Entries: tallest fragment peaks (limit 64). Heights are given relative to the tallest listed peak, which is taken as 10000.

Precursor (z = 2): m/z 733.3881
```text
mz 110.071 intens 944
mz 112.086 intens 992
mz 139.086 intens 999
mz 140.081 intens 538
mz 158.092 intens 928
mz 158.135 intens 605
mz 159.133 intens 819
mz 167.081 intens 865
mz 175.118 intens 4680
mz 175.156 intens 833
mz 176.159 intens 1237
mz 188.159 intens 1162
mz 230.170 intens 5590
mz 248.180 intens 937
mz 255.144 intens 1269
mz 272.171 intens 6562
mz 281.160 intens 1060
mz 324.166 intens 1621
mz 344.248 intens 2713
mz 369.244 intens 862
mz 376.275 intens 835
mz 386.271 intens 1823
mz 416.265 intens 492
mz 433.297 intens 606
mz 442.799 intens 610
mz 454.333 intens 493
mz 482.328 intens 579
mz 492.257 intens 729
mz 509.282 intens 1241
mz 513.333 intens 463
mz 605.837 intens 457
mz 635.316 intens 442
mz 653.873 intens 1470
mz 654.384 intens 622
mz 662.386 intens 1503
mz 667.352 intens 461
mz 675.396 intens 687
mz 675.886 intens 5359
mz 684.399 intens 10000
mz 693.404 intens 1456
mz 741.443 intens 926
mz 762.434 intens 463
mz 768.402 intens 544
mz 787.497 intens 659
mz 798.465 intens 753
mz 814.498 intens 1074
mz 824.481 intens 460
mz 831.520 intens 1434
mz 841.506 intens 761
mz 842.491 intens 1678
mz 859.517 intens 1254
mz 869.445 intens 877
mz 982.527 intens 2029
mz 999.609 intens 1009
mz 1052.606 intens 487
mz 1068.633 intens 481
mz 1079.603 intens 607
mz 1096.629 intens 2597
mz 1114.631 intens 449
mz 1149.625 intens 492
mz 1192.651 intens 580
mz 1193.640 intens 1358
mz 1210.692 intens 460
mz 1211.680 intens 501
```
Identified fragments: y1+ +R (175.118), y2+ +P (272.171), b1+ +[TMT6plex]-R (386.271), b6+ (859.517), y1-NH3+ (158.092), y2-NH3+ (255.144), y5-H3PO4+ (509.282), y7-H3PO4+ (667.352), y8-H3PO4+ (768.402), y9-H3PO4+ (869.445), y10-H3PO4+ (982.527), b2-NH3+ (482.328), b5-NH3+ (741.443), b6-H2O+ (841.506), b6-NH3+ (842.491), b9-H3PO4+ (1096.629), a6+ (831.520), parent-H3PO4++ (684.399), imm. R-NH3 (112.086), whole tag (230.170)
Likeliest peptide: [TMT6plex]-RLTTGTPAS[Phospho]PR - 0.99
Molecular formula: C56[13C]4H106N18[15N]O21P
Precursor mass error: -2.5 ppm
Explained intensity: 53%
Cleavages seen: 4 of 10
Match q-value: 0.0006
Protein: GAS2-like protein 1 (GAS2L1, Q99501)
Protein positions: 386-396
Taxon: Homo sapiens
Measured neutral mass: 1464.762 Da

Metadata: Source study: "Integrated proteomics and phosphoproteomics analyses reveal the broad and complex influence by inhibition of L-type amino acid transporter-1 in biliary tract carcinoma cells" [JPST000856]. Species sampled: Homo sapiens. Recorded for this sample: strain: KKU-100; material: biliary tract cancer cells; extract: IMAC phosphopeptide enrichment. Proteolytic enzyme: trypsin. The instrument in this experiment was Q Exactive.